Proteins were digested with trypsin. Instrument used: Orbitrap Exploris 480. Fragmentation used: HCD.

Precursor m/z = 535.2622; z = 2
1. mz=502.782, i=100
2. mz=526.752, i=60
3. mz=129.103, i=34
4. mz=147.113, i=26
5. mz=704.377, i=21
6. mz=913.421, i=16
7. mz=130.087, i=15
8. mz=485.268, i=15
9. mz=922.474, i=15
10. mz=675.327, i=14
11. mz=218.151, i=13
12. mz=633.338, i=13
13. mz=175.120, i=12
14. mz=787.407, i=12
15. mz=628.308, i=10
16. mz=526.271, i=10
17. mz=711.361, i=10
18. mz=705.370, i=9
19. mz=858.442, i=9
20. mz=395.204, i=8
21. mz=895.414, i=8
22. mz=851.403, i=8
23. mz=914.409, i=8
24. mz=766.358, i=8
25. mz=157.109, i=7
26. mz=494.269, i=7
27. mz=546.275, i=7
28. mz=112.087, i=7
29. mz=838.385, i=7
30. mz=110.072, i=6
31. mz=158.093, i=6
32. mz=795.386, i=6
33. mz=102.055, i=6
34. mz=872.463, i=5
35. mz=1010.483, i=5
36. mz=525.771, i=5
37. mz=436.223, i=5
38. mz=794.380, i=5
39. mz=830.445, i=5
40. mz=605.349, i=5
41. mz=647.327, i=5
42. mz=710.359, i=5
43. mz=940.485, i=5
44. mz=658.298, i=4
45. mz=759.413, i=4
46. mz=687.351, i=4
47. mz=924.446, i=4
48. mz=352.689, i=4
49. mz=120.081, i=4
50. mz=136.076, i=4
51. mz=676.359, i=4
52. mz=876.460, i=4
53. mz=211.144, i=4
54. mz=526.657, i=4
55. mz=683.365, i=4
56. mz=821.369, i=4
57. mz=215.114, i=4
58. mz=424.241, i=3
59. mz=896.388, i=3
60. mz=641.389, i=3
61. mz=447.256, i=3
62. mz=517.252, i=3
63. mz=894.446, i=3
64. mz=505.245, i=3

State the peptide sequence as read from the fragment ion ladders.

The neutral mass of the precursor (m/z 535.2622, 2+) is 1068.510 Da.

Starting from water plus a proton (19.018), the y series reads from the C-terminus:
y1 175.120: +156.102 = R
y3 395.204: +220.084 = a gap that may be G + Y (this step gives no order)
y? 766.358: +371.154 = an unresolved gap
y? 913.421: +147.063 = F
From the end of the y ladder to the whole peptide (MH+): 156.10 = R

Start at 1.007 (a proton) and follow the b series from the N-terminus:
b? 546.275: +545.268 = an unresolved gap
b? 675.327: +129.052 = E
b? 838.385: +163.058 = Y
b? 895.414: +57.029 = G
What is left from the last b ion to MH+ less water: 156.09 = R

Across the two ladders, b 546.275 to the complement of y 766.358: 242.11 = a gap that may be E + L/I, or N + Q (this step gives no order)

These singly charged ions give only part of the sequence: RF<242.11>EYGR.

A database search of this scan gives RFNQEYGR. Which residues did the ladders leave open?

242.11 = NQ (calculated 242.102)
Peptide mass: 1068.510 Da (calculated).

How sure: 90%
Assigned peaks:
526.75 prec-NH3^2
913.42 y7
675.33 b5
175.12 y1
395.20 y3
895.41 b7
766.36 y6
157.11 y1-H2O
546.28 b4
112.09 Imm-R-NH3
838.39 b6
158.09 y1-NH3
102.06 Imm-E
647.33 a5
658.30 b5-NH3
120.08 Imm-F
136.08 Imm-Y
821.37 b6-NH3
215.11 y2-NH3
896.39 y7-NH3